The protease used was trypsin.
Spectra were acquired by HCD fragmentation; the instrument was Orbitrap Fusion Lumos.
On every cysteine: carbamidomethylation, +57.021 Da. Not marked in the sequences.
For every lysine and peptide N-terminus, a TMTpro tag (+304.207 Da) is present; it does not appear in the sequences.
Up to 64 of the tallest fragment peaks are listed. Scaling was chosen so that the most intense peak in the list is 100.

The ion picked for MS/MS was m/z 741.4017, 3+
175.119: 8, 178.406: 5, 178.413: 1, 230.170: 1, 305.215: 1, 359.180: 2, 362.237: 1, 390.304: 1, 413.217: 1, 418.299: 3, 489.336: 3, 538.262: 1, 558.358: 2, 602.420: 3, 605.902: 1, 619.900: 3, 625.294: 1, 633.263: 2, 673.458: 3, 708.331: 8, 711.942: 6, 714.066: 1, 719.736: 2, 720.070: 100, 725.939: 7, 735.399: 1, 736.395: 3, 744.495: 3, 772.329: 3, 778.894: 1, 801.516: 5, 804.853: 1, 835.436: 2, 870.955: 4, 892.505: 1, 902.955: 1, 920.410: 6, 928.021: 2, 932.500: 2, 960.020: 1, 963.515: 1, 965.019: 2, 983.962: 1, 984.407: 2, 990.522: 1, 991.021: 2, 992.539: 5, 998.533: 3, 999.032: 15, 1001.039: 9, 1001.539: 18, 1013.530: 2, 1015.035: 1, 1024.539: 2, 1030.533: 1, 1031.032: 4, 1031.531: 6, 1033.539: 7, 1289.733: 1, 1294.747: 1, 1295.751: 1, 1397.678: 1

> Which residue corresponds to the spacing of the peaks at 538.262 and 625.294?
Gap: 87.032 | Match: serine (S) | Residue mass: 87.032

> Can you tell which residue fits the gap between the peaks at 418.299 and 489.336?
A difference of 71.037 is observed; it matches alanine (A), residue mass 71.037.

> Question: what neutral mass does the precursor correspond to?
That works out to 2221.183 Da: (m/z − 1.00728) × 3.

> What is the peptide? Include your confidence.
- LALAAGPALRPDM(+15.99)SYAER [99%]

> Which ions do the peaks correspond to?
y1 (175.119), intact tag (305.215), a1 (390.304), b1 (418.299), b2 (489.336), y4 (538.262), b3 (602.420), b10^2+ (619.900), y5 (625.294), b4 (673.458), y6-64 (708.331), precursor-64^3+ (720.070), b12^2+ (725.939), precursor-18^3+ (735.399), b5 (744.495), y6 (772.329), b6 (801.516), y17-64^2+ (870.955), y17^2+ (902.955), y8-64 (920.410), b16^2+ (960.020), y8 (984.407), b17^2+ (1024.539)

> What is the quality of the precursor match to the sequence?
The error is -0.8 ppm relative to the theoretical m/z of 741.4023.

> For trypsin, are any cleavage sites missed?
It has none.

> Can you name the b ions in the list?
b1, b2, b3, b4, b5, b6, b10, b12, b16 and b17.